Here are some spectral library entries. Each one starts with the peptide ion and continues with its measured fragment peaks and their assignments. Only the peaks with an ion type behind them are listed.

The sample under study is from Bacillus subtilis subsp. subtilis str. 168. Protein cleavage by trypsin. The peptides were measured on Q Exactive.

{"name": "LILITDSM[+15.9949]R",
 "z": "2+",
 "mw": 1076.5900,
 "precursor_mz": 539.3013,
 "MZ": [175.119, 199.180, 227.175, 340.258, 561.262, 625.262, 787.426, 851.429],
 "rel": [14, 100, 58, 10, 7, 28, 19, 26],
 "label": ["y1", "a2", "b2", "b3", "y5-CH4SO", "y5", "y7-CH4SO", "y7"]}
Confidence: strong